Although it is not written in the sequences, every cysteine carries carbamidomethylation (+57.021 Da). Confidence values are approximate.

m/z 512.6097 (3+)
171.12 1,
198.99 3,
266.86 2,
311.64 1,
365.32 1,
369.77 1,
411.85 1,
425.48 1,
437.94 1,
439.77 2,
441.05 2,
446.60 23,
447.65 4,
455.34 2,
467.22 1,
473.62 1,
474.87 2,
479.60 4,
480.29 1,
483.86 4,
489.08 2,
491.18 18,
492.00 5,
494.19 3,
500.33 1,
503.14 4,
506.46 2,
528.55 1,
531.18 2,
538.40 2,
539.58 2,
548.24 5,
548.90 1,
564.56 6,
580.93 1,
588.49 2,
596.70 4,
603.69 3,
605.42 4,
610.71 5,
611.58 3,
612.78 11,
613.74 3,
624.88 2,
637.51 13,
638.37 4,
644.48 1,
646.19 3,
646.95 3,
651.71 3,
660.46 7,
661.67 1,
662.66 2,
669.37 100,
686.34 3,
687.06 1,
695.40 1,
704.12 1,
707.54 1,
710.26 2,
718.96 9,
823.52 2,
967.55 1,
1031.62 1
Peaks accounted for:
mz,ion
710.26,y_6
483.86,y_8 2+
548.24,y_9 2+
612.78,y_10 2+
669.37,y_11 2+
446.60,y_11 3+
718.96,y_12 2+
198.99,b_2
441.05,b_4
603.69,y_10-H2O 2+
686.34,b_12-H2O 2+
Possible peptides:
1. VVLEEKKPM(ox)M(ox)TAK, probability 99%
Molecular formula: C66H118N16O21S2; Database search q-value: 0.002; From protein: Aldehyde-alcohol dehydrogenase (C8U37_1337, A0A2T5I843); Species: Trichococcus patagoniensis; Measured neutral mass: 1534.807 Da; Order not shown by the fragments: P8-K13

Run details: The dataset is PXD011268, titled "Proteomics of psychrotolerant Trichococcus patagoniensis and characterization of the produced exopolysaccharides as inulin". Organism(s): Trichococcus patagoniensis. Conditions of this sample: strain: DSM 18806T; material: cells; treatment: growth at 30 °C; extract: French press lysate, in-gel tryptic digest; fraction: gel slice a. The protein sample was treated with trypsin for digestion. Fragmentation was carried out by CID, with LTQ Orbitrap as the instrument. The fragment scans are low resolution (about ±0.5 m/z).